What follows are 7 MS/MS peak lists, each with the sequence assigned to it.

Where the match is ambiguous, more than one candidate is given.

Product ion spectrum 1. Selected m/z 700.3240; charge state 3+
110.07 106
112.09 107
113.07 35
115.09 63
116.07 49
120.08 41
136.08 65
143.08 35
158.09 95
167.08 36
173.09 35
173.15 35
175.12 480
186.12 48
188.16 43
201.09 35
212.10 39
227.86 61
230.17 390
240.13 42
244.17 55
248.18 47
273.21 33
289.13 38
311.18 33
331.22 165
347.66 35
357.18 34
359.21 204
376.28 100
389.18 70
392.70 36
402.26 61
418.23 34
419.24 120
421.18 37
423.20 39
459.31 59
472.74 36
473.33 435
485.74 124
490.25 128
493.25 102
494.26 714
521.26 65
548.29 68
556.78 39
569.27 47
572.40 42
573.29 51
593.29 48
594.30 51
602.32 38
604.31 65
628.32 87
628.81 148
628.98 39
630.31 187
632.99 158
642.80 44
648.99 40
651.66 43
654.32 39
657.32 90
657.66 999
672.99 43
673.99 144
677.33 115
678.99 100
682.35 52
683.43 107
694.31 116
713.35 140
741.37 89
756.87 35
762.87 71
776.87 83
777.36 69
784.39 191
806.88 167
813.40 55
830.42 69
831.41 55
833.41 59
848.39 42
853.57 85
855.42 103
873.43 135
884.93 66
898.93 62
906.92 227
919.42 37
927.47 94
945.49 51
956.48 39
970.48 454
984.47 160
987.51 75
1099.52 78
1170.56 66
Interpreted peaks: imm(R-17) = 112.09; y(1)-17 = 158.09; y(1) = 175.12; tag ion = 230.17; y(2)-17 = 289.13; int. PGR = 311.18; a(1) = 331.22; b(1) = 359.21; y(3) = 419.24; y(8)-17^2 = 485.74; b(2) = 490.25; y(8)^2 = 494.26; y(4) = 548.29; int. PGREE = 569.27; b(3)-64 = 573.29; y(10)^2 = 594.30; b(4)-64 = 630.31; y(5) = 677.33; prec-64^3 = 678.99; int. PGREEL = 682.35; b(4) = 694.31; b(6)-64 = 848.39; y(7)-17 = 873.43; b(7)-64 = 919.42; y(8)-17 = 970.48; y(8) = 987.51; y(9)-17 = 1099.52; y(10)-17 = 1170.56
ID: [+229.1629]-EMM[+15.9949]GM[+15.9949]AAEPGREELMR
Assignment confidence: firm, 98%
Modified residues: a TMT 6/10/11-plex tag on the N-terminus, oxidation on M3 and oxidation on M5
Species: Drosophila melanogaster

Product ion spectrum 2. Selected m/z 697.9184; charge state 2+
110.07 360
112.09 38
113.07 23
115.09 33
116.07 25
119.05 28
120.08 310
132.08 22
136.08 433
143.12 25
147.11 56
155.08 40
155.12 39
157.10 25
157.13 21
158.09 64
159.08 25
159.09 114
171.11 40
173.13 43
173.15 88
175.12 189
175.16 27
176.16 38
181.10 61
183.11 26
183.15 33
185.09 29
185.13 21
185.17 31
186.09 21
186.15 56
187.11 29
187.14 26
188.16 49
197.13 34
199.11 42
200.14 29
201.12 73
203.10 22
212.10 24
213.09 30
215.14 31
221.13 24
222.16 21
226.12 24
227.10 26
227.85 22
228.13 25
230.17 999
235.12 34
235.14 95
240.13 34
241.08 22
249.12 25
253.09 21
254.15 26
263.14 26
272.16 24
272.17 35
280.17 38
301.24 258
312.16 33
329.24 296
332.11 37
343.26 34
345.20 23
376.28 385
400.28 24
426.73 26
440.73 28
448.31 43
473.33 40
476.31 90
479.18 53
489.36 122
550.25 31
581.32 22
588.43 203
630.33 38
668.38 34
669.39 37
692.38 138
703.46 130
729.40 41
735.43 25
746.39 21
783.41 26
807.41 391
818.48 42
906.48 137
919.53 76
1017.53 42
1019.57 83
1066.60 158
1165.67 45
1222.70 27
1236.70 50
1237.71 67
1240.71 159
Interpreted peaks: imm(F) = 120.08; tag ion = 230.17; a(1) = 301.24; b(1) = 329.24; int. TDD = 332.11; y(1) = 376.28; a(2) = 448.31; b(2) = 476.31; int. FTDD = 479.18; y(2) = 489.36; y(3) = 588.43; b(4) = 692.38; y(4) = 703.46; b(5) = 807.41; y(5) = 818.48; b(6) = 906.48; y(6) = 919.53; b(7) = 1019.57; y(7) = 1066.60
ID: [+229.1629]-VFTDDVIK[+229.1629]
Assignment confidence: firm, 99%
Modified residues: a TMT 6/10/11-plex tag on the N-terminus and a TMT 6/10/11-plex tag on K8

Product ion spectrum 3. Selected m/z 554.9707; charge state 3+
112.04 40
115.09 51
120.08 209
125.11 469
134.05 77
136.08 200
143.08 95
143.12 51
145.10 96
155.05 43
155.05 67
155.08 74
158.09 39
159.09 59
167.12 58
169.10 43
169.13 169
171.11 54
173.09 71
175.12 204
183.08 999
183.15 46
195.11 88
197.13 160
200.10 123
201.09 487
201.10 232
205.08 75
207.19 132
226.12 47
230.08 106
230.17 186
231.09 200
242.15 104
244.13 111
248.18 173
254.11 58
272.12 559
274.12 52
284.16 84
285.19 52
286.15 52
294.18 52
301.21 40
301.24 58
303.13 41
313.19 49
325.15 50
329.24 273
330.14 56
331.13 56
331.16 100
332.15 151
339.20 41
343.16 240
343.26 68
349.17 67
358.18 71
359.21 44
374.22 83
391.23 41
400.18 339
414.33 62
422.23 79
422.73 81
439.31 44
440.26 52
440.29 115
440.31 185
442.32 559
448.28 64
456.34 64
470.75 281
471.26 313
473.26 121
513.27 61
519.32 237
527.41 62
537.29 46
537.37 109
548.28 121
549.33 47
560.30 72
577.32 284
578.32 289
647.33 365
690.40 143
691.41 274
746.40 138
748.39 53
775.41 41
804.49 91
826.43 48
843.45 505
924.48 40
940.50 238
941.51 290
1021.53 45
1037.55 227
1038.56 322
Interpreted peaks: y(1)-17 = 158.09; imm(W) = 159.09; a(2) = 173.09; y(1) = 175.12; b(2)-18 = 183.08; int. AAG = 200.10; b(2) = 201.09; int. AGL = 242.15; a(3) = 244.13; b(3)-18 = 254.11; b(3) = 272.12; int. PVS = 284.16; y(2)-17 = 286.15; int. PPV = 294.18; int. AAGL = 313.19; b(4)-18 = 325.15; b(4) = 343.16; y(3) = 374.22; int. PPPV = 391.23; b(5) = 400.18; y(7)^2 = 422.23; y(7)^2 13C = 422.73; y(8)^2 = 470.75; y(8)^2 13C = 471.26; b(6) = 513.27; y(4) = 560.30; y(5) = 647.33; y(6) = 746.40; y(7)-17 = 826.43; y(7) = 843.45; y(8) = 940.50; y(9) = 1037.55
ID: [+42.0106]-SAAAGLIPPPVSWAQR
Assignment confidence: firm, 99%
Modified residues: acetylation on the N-terminus
Species: Drosophila melanogaster

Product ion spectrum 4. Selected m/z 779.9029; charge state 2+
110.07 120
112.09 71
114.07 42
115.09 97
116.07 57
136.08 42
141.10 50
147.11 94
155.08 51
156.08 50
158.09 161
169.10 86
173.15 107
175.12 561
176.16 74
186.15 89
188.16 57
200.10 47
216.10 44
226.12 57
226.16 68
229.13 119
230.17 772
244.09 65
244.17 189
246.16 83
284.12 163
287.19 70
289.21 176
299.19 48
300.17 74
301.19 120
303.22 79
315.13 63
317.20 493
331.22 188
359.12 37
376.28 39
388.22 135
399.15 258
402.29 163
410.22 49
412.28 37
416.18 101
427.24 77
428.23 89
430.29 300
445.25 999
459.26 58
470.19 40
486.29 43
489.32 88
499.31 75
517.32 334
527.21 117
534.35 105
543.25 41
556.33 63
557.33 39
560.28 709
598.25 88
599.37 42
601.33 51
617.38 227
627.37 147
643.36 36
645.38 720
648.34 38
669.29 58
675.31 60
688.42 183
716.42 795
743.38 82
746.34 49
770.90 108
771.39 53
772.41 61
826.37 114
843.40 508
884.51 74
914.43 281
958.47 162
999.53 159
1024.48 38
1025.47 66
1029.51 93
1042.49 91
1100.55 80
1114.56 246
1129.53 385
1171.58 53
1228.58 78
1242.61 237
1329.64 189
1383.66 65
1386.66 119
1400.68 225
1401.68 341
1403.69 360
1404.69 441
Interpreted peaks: imm(R-17) = 112.09; int. AP-28 = 141.10; y(1)-17 = 158.09; int. AP = 169.10; y(1) = 175.12; int. QA = 200.10; int. SQ = 216.10; y(2)-17 = 229.13; tag ion = 230.17; int. DQ = 244.09; y(2) = 246.16; int. PAD = 284.12; a(1) = 289.21; y(3)-17 = 300.17; int. DQA = 315.13; b(1) = 317.20; int. DDQ = 359.12; int. PADD = 399.15; a(2) = 402.29; b(2)-18 = 412.28; y(4)-18 = 427.24; y(4)-17 = 428.23; b(2) = 430.29; y(4) = 445.25; a(3) = 489.32; b(3)-18 = 499.31; b(3) = 517.32; int. PADDQ = 527.21; y(5)-17 = 543.25; y(5) = 560.28; int. PADDQA = 598.25; a(4) = 617.38; b(4)-18 = 627.37; b(4) = 645.38; y(6) = 675.31; a(5) = 688.42; b(5) = 716.42; y(7) = 746.34; prec-18^2 = 770.90; prec-17^2 = 771.39; y(8)-17 = 826.37; y(8) = 843.40; b(7) = 884.51; y(9) = 914.43; b(8) = 999.53; y(10)-18 = 1024.48; y(10)-17 = 1025.47; y(10) = 1042.49; b(9) = 1114.56; y(11) = 1129.53; b(10) = 1242.61
ID: [+229.1629]-SLSQAPADDQAAR
Assignment confidence: firm, 99%
Modified residues: a TMT 6/10/11-plex tag on the N-terminus
Species: Drosophila melanogaster

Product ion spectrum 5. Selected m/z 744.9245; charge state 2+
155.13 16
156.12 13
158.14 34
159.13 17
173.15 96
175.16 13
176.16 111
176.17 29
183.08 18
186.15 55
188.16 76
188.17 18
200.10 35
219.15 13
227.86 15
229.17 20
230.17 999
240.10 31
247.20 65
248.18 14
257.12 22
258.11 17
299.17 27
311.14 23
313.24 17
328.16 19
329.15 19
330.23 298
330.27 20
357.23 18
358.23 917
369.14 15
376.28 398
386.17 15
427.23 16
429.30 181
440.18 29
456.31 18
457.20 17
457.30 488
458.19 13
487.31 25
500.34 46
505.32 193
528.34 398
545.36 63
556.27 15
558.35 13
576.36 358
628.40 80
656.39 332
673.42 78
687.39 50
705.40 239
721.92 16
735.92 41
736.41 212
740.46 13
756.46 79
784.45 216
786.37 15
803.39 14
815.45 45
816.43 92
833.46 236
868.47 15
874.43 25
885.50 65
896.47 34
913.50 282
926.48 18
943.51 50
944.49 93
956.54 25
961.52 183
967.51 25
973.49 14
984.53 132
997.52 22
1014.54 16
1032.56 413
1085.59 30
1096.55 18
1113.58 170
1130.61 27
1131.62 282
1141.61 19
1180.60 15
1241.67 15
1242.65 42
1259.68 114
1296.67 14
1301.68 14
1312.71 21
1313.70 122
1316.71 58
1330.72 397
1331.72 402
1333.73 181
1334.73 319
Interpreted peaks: int. AQ = 200.10; tag ion = 230.17; int. QE-18 = 240.10; int. QQ = 257.12; int. QE = 258.11; int. VAQ = 299.17; int. QEA-18 = 311.14; int. AQQ = 328.16; int. QEA = 329.15; a(1) = 330.23; b(1) = 358.23; y(1) = 376.28; int. QQE = 386.17; int. VAQQ = 427.23; a(2) = 429.30; int. AQQE = 457.20; b(2) = 457.30; int. QEAE = 458.19; y(2)-18 = 487.31; a(3) = 500.34; y(2) = 505.32; b(3) = 528.34; y(3)-18 = 558.35; y(3) = 576.36; a(4) = 628.40; b(4) = 656.39; y(4)-18 = 687.39; y(4) = 705.40; prec-18^2 = 735.92; prec-17^2 = 736.41; a(5) = 756.46; b(5) = 784.45; y(5)-18 = 815.45; y(5)-17 = 816.43; y(5) = 833.46; a(6) = 885.50; b(6)-17 = 896.47; b(6) = 913.50; y(6)-18 = 943.51; y(6)-17 = 944.49; a(7) = 956.54; y(6) = 961.52; b(7)-17 = 967.51; b(7) = 984.53; y(7)-18 = 1014.54; y(7) = 1032.56; a(8) = 1085.59; b(8)-17 = 1096.55; b(8) = 1113.58; y(8) = 1131.62
ID: [+229.1629]-QVAQQEAEK[+229.1629]
Assignment confidence: firm, 99%
Modified residues: a TMT 6/10/11-plex tag on the N-terminus and a TMT 6/10/11-plex tag on K9
Species: Drosophila melanogaster

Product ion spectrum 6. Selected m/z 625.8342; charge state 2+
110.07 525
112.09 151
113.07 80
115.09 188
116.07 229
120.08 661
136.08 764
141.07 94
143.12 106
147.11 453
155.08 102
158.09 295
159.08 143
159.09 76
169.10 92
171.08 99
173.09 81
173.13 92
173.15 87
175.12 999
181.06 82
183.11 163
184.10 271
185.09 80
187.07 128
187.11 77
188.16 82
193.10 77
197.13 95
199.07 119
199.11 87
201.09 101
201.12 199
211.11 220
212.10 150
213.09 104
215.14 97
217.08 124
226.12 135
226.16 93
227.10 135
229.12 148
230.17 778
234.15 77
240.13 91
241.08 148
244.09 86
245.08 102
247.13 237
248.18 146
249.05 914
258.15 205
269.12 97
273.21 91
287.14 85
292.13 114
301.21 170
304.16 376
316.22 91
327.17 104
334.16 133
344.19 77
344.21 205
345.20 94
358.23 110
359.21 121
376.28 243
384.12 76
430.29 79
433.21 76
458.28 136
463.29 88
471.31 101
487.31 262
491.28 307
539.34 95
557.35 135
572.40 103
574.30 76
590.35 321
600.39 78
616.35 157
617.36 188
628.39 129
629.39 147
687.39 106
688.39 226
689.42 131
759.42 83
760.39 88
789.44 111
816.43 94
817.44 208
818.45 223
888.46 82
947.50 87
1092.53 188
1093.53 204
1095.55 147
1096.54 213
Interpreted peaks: imm(R-17) = 112.09; imm(F) = 120.08; y(1)-17 = 158.09; y(1) = 175.12; tag ion = 230.17; y(2)-17 = 287.14; y(2) = 304.16; a(1) = 316.22; b(1) = 344.21; y(3) = 433.21; a(2) = 463.29; b(2) = 491.28; b(3) = 590.35; b(4) = 689.42; y(6) = 760.39; b(6) = 947.50
ID: [+229.1629]-NFVVEEER
Assignment confidence: firm, 99%
Modified residues: a TMT 6/10/11-plex tag on the N-terminus
Species: Drosophila melanogaster

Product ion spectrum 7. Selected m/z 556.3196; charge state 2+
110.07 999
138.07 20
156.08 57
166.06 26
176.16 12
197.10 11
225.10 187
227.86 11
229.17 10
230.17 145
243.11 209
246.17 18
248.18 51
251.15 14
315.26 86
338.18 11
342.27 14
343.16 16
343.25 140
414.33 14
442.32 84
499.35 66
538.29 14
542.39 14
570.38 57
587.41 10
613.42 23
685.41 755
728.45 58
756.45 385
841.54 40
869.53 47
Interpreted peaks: imm(H) = 110.07; y(2)-18 = 225.10; tag ion = 230.17; y(2) = 243.11; int. IH = 251.15; a(1) = 315.26; y(3)-18 = 338.18; int. VGAD = 343.16; b(1) = 343.25; a(2) = 414.33; b(2) = 442.32; b(3) = 499.35; a(4) = 542.39; b(4) = 570.38; b(5) = 685.41; a(6) = 728.45; b(6) = 756.45; a(7) = 841.54; b(7) = 869.53
ID: [+229.1629]-IVGADAIHS
Assignment confidence: firm, 99%
Modified residues: a TMT 6/10/11-plex tag on the N-terminus
Species: Drosophila melanogaster

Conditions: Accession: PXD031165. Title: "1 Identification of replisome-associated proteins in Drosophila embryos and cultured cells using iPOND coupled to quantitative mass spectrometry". Organism of origin: Drosophila melanogaster. Sample details: extract: iPOND streptavidin pull-down of EdU-labelled nascent chromatin; multiplexed conditions: EdU pulse and thymidine chase replicates. Enzymatic digestion was performed using trypsin. Tandem mass spectra were obtained by HCD.